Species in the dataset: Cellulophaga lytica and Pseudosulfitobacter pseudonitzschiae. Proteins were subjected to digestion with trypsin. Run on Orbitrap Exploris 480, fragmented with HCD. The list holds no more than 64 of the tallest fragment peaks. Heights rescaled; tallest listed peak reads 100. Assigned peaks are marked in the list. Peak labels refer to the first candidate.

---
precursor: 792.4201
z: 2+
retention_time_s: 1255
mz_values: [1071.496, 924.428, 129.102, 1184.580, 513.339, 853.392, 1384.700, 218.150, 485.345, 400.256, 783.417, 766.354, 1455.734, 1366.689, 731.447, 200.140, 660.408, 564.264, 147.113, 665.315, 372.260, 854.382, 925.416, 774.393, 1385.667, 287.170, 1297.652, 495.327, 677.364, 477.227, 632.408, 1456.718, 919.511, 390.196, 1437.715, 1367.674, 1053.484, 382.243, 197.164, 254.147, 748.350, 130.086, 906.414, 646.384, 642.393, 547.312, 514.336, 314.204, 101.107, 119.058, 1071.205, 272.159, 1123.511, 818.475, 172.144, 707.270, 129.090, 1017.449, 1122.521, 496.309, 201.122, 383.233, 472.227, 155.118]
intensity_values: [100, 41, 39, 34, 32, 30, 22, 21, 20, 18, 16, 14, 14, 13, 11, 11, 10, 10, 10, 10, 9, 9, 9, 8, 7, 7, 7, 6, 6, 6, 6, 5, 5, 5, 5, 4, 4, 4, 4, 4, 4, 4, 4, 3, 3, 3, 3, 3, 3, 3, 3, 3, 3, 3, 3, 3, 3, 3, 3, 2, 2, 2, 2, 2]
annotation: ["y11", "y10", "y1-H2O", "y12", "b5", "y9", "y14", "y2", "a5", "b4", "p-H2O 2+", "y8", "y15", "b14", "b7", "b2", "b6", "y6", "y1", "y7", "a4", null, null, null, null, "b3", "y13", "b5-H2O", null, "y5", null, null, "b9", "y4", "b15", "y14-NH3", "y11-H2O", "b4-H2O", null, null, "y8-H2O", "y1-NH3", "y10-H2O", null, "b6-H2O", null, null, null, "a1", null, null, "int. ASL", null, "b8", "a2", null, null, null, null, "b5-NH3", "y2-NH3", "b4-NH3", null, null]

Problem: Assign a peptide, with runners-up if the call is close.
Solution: KASLIFASTTSSGDAK - near certain, 99%

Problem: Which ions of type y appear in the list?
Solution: y1, y2, y4, y5, y6, y7, y8, y9, y10, y11, y12, y13, y14 and y15.

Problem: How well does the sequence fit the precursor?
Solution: Taking 792.4174 as the calculated m/z, the error equals +3.4 ppm.